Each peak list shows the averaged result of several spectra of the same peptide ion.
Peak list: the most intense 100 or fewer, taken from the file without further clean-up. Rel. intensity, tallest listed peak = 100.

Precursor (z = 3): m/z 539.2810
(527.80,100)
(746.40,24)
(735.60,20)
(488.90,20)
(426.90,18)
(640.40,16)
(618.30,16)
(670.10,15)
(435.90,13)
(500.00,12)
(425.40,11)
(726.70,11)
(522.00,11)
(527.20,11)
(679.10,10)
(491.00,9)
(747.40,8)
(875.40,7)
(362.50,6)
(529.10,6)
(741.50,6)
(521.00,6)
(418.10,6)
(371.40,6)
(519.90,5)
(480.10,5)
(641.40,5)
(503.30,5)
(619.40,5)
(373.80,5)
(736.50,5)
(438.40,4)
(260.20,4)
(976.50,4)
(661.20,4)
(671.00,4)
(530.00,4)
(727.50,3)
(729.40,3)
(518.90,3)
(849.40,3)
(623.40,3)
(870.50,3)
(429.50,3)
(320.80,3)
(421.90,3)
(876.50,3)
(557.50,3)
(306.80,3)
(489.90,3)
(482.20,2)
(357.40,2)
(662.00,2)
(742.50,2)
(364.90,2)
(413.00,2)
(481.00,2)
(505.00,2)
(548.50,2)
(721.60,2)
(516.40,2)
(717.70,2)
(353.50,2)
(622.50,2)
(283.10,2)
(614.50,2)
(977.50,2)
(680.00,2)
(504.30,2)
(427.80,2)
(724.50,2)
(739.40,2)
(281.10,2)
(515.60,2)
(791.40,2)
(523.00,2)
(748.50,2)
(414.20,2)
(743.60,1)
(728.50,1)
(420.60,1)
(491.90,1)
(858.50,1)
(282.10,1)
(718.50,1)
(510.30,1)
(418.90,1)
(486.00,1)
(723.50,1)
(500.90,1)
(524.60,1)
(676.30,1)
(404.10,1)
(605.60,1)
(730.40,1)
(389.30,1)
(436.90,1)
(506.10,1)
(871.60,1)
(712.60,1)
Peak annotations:
260.20	y2 +IK
503.30	y4 +NE
618.30	y5 +D
746.40	y6 +Q
373.80	y6 2+
875.40	y7 +E
438.40	y7 2+
976.50	y8 +T
488.90	y8 2+
527.20	b4
640.40	b5 +L
741.50	b6 +T
870.50	b7 +E
435.90	b7 2+
500.00	b8 2+ +Q
679.10	b11 2+ +DNE
623.40	b5-NH3
426.90	b7-H2O 2+
670.10	b11-H2O 2+
735.60	b12 2+ or y12-H2O 2+
504.30	y4 13C
619.40	y5 13C
641.40	b5 13C
742.50	b6 13C
747.40	y6 13C
871.60	b7 13C
876.50	y7 13C
977.50	y8 13C
Peptide call: QRELLTEQDNEIK
P(correct): 99%
PTMs: none; Order not shown by the fragments: Q1-L4, N10-E11, I12-K13

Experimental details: Source species: Rattus norvegicus. Fragmentation was carried out by CID. Low-resolution MS/MS; allow 0.5 m/z on fragment masses.